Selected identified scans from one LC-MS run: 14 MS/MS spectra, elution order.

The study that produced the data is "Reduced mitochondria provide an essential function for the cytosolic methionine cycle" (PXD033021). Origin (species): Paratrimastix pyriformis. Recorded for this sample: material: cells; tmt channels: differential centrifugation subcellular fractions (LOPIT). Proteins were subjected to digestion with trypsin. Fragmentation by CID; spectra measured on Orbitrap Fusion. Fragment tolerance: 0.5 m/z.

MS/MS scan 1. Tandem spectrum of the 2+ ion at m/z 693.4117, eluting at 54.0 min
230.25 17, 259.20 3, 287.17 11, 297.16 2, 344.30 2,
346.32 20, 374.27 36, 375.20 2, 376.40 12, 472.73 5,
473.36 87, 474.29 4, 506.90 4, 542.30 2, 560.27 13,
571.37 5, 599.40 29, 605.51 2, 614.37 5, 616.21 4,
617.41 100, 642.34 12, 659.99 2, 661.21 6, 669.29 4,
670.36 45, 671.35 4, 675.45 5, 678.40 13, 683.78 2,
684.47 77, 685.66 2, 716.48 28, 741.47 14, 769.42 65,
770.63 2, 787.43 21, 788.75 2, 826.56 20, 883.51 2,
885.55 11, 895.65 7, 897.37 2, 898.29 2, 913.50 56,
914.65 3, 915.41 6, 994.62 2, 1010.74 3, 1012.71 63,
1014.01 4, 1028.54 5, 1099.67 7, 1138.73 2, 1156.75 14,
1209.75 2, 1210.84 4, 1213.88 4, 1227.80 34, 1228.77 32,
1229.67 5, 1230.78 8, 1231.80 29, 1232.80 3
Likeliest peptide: [TMT6plex]-GSPQAVGSPK[TMT6plex]
Chance of being right: 99%
Peaks accounted for:
- y4, 617.41
- y2, 473.36
- prec-18^2, 684.47
- b6, 769.42
- y8, 1012.71
- b8, 913.50
- b5, 670.36
- b2, 374.27
- b4, 599.40
- y5, 716.48
- y6, 787.43
- a2, 346.32
- b7, 826.56
- a6, 741.47
- y3, 560.27
- a5, 642.34
- y1, 376.40
- a8, 885.55
- b1, 287.17
- y9, 1099.67
- b8-18, 895.65
- a4, 571.37
- b5 iso1, 671.35
- y2 iso1, 474.29
- y8^2, 506.90
- a1, 259.20
- b8 iso1, 914.65
- y3-18, 542.30
- y8-18, 994.62
- b2 iso1, 375.20

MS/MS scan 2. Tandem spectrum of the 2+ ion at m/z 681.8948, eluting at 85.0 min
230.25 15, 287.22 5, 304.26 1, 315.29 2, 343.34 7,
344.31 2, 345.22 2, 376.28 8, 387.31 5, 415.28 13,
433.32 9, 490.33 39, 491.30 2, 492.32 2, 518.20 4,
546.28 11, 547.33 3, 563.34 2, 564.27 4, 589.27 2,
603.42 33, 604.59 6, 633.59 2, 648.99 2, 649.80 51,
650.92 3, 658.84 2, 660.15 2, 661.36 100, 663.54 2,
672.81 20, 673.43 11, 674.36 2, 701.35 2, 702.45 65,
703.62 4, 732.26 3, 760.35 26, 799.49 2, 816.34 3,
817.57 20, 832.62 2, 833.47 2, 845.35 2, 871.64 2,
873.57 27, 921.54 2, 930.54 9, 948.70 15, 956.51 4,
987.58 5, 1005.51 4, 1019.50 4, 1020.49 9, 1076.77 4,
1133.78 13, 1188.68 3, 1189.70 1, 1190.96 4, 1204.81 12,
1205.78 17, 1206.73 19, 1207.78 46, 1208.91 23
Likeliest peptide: [TMT6plex]-GQMDVLGGK[TMT6plex]
Chance of being right: 99%
Peaks accounted for:
- b4, 661.36
- y5, 702.45
- y3, 490.33
- y4, 603.42
- b6, 873.57
- b5, 760.35
- prec-18^2, 672.81
- y6, 817.57
- y7, 948.70
- b2, 415.28
- b3, 546.28
- b7, 930.54
- y2, 433.32
- y1, 376.28
- y4 iso1, 604.59
- b8, 987.58
- b1, 287.22
- a2, 387.31
- y5 iso1, 703.62
- a3, 518.20
- y8, 1076.77
- b3 iso1, 547.33
- y6-18, 799.49
- y3 iso1, 491.30

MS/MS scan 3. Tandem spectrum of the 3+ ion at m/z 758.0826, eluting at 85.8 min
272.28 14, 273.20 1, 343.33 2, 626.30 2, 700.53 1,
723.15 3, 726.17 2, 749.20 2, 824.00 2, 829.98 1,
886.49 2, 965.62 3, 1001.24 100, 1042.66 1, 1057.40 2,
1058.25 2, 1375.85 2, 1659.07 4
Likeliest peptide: [TMT6plex]-IPADYVNK[TMT6plex]PVSEGGDPR
Chance of being right: 90%
Peaks accounted for:
- b15^2, 1001.24
- y2, 272.28
- y16^2, 965.62
- b4, 626.30
- y13^2, 824.00
- b1, 343.33

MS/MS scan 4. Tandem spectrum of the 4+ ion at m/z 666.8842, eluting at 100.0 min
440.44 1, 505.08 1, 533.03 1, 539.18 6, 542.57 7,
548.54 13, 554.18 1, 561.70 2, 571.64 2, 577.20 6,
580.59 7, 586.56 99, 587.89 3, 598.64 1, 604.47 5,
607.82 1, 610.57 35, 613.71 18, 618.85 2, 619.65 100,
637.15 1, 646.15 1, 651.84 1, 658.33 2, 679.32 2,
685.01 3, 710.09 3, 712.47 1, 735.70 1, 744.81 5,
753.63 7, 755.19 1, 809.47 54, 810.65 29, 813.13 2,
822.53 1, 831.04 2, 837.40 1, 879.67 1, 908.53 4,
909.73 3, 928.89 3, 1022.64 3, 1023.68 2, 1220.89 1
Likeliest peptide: [TMT6plex]-K[TMT6plex]YEELVPTSHNVPVPIVER
Chance of being right: 99%
Peaks accounted for:
- b12^3, 619.65
- b11^3, 586.56
- y7, 809.47
- y7 iso1, 810.65
- b10^3, 548.54
- y10^2, 580.59
- b9^2, 753.63
- y8, 908.53
- b8^2, 710.09
- y9, 1022.64
- b12^2, 928.89
- b5^2, 561.70
- b18^3, 831.04
- y9 iso1, 1023.68

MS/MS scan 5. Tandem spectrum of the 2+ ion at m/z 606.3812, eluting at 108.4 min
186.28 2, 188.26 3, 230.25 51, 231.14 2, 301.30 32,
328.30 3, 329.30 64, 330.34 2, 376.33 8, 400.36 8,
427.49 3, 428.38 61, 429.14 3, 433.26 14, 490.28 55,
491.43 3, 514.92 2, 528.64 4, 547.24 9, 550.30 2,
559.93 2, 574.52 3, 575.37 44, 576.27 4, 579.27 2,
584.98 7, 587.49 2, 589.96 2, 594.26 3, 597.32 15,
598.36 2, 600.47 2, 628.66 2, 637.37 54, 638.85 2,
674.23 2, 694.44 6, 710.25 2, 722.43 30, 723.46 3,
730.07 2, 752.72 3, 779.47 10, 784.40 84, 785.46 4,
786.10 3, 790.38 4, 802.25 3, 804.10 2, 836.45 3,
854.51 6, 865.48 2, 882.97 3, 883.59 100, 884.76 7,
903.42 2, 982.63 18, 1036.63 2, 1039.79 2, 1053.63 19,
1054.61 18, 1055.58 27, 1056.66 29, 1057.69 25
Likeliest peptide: [TMT6plex]-VVFFGGK[TMT6plex]
Chance of being right: 99%
Peaks accounted for:
- y6, 883.59
- y5, 784.40
- b1, 329.30
- b2, 428.38
- y3, 490.28
- y4, 637.37
- b3, 575.37
- a1, 301.30
- b4, 722.43
- prec-18^2, 597.32
- y2, 433.26
- b5, 779.47
- a3, 547.24
- a2, 400.36
- y1, 376.33
- y6 iso1, 884.76
- a4, 694.44
- y5 iso1, 785.46
- b3 iso1, 576.27
- y3 iso1, 491.43
- b4 iso1, 723.46
- b6, 836.45
- y6-18, 865.48

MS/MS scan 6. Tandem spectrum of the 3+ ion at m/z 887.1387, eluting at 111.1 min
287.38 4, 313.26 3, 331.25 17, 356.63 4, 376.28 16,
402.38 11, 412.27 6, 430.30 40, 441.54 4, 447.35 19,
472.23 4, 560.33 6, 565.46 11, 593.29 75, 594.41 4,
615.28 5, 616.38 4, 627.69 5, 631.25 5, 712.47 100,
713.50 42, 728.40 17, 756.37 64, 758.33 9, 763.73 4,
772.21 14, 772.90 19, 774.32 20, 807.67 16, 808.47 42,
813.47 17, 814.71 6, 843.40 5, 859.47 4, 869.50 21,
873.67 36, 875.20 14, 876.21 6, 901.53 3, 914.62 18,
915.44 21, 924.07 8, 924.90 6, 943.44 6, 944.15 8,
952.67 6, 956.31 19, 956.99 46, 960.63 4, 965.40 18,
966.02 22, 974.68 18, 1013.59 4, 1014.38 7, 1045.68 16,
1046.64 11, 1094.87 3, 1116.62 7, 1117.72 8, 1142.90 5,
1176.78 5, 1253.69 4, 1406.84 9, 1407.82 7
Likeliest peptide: [TMT6plex]-QNPISMLYTEHAMTTPPAAK[TMT6plex]
Chance of being right: 99%
Peaks accounted for:
- y5, 712.47
- y5 iso1, 713.50
- y2-17, 430.30
- b13^2, 873.67
- b14-17^2 or b14-18^2, 915.44
- y2, 447.35
- b15^2, 974.68
- y7, 914.62
- b15-18^2, 965.40
- y6, 813.47
- y1, 376.28
- y8, 1045.68
- b11^2, 772.21
- y8 iso1, 1046.64
- b10, 1406.84
- b14^2, 924.07
- b10 iso1, 1407.82
- y9, 1116.62
- y4, 615.28
- b8, 1176.78
- y10, 1253.69
- b2, 472.23
- b7, 1013.59
- y18^2, 1094.87

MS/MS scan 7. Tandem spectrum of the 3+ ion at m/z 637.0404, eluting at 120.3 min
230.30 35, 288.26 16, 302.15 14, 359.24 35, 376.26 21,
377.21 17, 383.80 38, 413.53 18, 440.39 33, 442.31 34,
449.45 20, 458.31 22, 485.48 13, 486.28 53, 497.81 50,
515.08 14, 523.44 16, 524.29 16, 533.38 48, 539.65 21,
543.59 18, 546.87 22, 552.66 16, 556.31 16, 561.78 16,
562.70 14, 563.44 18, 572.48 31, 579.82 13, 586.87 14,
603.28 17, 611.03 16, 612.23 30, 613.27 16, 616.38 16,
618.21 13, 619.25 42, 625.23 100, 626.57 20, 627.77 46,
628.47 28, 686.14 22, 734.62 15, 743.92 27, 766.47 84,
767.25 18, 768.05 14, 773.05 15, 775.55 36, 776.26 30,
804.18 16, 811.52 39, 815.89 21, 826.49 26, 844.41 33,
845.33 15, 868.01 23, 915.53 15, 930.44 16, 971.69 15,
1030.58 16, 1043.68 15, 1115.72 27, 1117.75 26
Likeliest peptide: [TMT6plex]-VLPVQIDAGTNNVALR
Chance of being right: 99%
Peaks accounted for:
- b5, 766.47
- b8^2, 533.38
- b14^2, 811.52
- y3, 359.24
- b2, 442.31
- b6^2 or y4-18, 440.39
- y8, 844.41
- y11^2 or y5, 572.48
- b10^2, 612.23
- b13^2, 776.26
- y8-18, 826.49
- b15^2, 868.01
- y13^2, 686.14
- y4, 458.31
- y11-18^2, 563.44
- b9^2, 561.78
- y10, 1030.58
- y2, 288.26
- b8-18^2, 524.29
- y14^2, 734.62
- y9, 915.53
- y8 iso1, 845.33

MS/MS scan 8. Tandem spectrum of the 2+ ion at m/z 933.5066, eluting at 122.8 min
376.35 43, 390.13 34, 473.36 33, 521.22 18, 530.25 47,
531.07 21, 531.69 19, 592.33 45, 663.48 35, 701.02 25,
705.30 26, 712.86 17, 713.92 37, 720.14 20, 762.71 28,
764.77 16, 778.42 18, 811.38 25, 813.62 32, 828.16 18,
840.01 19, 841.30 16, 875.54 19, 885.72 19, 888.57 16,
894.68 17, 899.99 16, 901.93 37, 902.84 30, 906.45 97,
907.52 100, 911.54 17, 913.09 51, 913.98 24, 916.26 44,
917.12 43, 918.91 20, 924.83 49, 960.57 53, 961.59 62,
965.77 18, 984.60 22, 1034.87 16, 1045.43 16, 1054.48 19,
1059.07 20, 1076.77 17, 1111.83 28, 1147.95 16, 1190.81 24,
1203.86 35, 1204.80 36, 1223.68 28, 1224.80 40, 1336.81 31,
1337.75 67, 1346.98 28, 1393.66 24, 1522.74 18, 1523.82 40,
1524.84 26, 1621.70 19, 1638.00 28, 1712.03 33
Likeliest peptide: [TMT6plex]-C[Carbamidomethyl]MAAGADFGLLGPK[TMT6plex]
Chance of being right: 99%
Peaks accounted for:
- b7, 906.45
- y7, 960.57
- prec-18^2, 924.83
- y3, 530.25
- b3, 592.33
- y1, 376.35
- y10, 1203.86
- b4, 663.48
- b1, 390.13
- y2, 473.36
- y6, 813.62
- b11, 1336.81
- b10, 1223.68
- b12, 1393.66
- y3 iso1, 531.07
- b2, 521.22
- b7-18, 888.57

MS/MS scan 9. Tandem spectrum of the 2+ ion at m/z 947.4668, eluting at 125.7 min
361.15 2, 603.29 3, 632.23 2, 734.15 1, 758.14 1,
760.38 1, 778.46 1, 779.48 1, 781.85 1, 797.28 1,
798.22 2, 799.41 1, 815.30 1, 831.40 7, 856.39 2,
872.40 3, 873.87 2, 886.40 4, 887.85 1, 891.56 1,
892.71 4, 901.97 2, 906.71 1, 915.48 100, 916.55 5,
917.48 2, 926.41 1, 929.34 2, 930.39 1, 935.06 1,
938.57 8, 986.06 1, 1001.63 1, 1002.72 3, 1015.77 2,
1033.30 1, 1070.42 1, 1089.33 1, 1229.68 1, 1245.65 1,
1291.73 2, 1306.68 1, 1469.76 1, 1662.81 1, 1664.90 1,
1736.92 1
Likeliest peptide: [TMT6plex]-C[Carbamidomethyl]LEQAIAM[Oxidation]ELEEGR
Chance of being right: 90%
Peaks accounted for:
- prec-18^2, 938.57
- b5, 831.40
- y5, 603.29
- y3, 361.15
- b12, 1662.81

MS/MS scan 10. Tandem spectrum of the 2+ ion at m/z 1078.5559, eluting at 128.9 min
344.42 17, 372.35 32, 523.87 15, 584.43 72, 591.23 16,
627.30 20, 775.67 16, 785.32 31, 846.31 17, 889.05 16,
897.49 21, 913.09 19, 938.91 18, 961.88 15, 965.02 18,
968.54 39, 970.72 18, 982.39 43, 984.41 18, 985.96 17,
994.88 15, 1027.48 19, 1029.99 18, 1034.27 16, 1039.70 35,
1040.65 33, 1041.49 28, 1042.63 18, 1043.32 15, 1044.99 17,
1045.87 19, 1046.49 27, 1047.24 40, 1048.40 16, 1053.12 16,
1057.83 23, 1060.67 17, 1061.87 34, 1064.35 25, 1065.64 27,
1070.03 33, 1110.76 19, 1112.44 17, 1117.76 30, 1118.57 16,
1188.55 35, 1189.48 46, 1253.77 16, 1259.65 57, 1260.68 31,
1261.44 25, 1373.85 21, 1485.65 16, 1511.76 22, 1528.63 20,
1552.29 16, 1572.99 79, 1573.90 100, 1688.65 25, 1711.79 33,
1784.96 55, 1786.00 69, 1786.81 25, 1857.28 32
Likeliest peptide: [TMT6plex]-AAPDSLLAAAAAEEAEEAAR
Chance of being right: 90%
Peaks accounted for:
- y16, 1572.99
- b4, 584.43
- y18 iso1, 1786.00
- y13, 1259.65
- y18, 1784.96
- b8, 968.54
- y12, 1188.55
- b9, 1039.70
- prec-18^2, 1070.03
- b2, 372.35
- y13 iso1, 1260.68
- y11, 1117.76
- y10, 1046.49
- b7, 897.49
- b10, 1110.76
- a2, 344.42
- y7, 775.67
- y15, 1485.65
- y11 iso1, 1118.57
- y10^2, 523.87

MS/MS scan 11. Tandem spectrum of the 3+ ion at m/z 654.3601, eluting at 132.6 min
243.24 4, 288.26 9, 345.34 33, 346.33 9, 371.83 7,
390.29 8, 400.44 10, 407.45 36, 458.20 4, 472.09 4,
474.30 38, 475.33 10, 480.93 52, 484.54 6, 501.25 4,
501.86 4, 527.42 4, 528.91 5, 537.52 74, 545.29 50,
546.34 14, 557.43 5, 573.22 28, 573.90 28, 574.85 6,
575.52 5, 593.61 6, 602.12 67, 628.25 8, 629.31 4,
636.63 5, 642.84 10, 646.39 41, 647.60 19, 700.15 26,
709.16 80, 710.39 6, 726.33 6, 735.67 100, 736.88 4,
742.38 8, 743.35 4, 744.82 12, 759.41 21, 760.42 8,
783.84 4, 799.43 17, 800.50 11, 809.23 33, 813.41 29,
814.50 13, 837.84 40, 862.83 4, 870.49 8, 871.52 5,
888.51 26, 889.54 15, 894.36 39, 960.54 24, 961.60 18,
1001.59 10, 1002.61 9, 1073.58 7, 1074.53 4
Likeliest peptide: [TMT6plex]-VNNANAFIELTAEGLR
Chance of being right: 99%
Peaks accounted for:
- b12-18^2, 735.67
- b11^2, 709.16
- b8^2, 537.52
- b9^2, 602.12
- b7^2, 480.93
- y5, 545.29
- y6, 646.39
- b14^2, 837.84
- b15^2, 894.36
- y4, 474.30
- b6^2, 407.45
- b13^2, 809.23
- y3, 345.34
- b6, 813.41
- y8, 888.51
- b11-18^2, 700.15
- b7, 960.54
- y7, 759.41
- b7 iso1, 961.60
- y8 iso1, 889.54
- y5 iso1, 546.34
- b6 iso1, 814.50
- b12^2, 744.82
- y4 iso1, 475.33
- y9, 1001.59
- y2, 288.26
- y8-18, 870.49
- y7 iso1, 760.42
- b8, 1073.58
- b3, 557.43
- y9^2, 501.25
- b8 iso1, 1074.53
- y5-18, 527.42

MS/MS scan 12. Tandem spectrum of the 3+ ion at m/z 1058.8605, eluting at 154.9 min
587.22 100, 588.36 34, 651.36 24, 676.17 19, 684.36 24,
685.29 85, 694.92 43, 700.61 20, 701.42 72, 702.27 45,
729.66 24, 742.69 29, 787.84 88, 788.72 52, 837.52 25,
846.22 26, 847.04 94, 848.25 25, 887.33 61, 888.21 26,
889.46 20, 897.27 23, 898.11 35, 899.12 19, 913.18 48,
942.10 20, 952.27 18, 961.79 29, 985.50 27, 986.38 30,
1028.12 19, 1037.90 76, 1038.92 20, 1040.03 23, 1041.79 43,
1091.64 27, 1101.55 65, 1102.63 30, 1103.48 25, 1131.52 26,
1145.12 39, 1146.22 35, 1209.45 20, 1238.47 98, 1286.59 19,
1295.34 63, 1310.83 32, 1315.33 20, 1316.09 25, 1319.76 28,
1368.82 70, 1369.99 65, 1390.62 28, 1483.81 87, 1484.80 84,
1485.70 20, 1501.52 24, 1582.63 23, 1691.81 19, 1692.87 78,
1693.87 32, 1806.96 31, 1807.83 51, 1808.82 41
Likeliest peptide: [TMT6plex]-VM[Oxidation]VLDSATQESWVDPGIDVWNPSEVR
Chance of being right: 90%
Peaks accounted for:
- y5, 587.22
- y13, 1483.81
- y13 iso1, 1484.80
- b17^2, 1037.90
- y6, 701.42
- y12, 1368.82
- y9, 1101.55
- y12 iso1, 1369.99
- y7, 887.33
- y5 iso1, 588.36
- b14, 1806.96
- y8, 986.38
- y9 iso1, 1102.63
- y13^2, 742.69
- b7, 961.79
- b10, 1319.76
- y7 iso1, 888.21
- b13-18^2, 837.52
- y6-17, 684.36
- y14, 1582.63
- b13, 1691.81

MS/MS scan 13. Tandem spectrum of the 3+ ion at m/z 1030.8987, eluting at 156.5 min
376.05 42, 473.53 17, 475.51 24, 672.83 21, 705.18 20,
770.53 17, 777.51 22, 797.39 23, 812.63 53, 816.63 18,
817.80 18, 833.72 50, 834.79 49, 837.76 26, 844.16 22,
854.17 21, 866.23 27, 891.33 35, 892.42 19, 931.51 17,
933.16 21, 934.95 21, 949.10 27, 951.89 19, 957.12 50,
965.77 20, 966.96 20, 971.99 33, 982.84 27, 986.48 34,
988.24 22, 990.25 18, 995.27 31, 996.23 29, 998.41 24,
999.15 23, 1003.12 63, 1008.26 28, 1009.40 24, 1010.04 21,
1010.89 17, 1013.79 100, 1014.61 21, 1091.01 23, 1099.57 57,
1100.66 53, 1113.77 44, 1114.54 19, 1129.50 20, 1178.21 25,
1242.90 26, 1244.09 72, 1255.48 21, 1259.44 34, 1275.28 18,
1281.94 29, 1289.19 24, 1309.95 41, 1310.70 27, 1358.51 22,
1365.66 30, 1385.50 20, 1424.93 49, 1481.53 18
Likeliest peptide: [TMT6plex]-VGLDVVTGEPIDPQSGAIFDNYVVK[TMT6plex]
Chance of being right: 90%
Peaks accounted for:
- b9, 1099.57
- b6, 812.63
- y5-18 or y13^2, 833.72
- b12, 1424.93
- y7, 1113.77
- b11, 1309.95
- y14^2, 891.33
- b22^2, 1259.44
- y2, 475.51
- b24^2, 1358.51
- b17^2, 933.16
- b14-18^2, 816.63

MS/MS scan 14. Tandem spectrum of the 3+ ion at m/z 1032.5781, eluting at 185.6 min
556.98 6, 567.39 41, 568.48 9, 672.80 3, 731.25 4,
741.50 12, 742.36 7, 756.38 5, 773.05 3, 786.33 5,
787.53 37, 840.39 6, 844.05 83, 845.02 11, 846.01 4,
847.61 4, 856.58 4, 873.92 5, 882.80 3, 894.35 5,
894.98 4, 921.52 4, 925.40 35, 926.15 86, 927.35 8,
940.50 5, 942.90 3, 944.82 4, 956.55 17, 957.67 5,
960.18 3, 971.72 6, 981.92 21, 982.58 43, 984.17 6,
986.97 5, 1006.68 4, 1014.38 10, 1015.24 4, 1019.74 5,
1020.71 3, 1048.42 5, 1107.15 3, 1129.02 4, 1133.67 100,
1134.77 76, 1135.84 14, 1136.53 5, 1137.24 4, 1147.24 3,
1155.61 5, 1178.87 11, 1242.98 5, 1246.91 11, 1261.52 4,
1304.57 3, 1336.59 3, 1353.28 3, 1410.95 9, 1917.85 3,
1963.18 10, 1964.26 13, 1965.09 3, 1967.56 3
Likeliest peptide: [TMT6plex]-ALC[Carbamidomethyl]VLGLGAC[Carbamidomethyl]TDLIYLPPVVPVELQR
Chance of being right: 90%
Peaks accounted for:
- y10, 1133.67
- b14^2, 844.05
- y10 iso1, 1134.77
- y10^2, 567.39
- b13^2, 787.53
- b15^2, 925.40
- b16^2, 981.92
- b7, 956.55
- b16 iso1, 1964.26
- y6, 741.50
- y11, 1246.91
- b16, 1963.18
- y7, 840.39
- b7 iso1, 957.67
- b5, 786.33
- y21^2, 1155.61
- y8-18, 921.52
- y17^2, 1006.68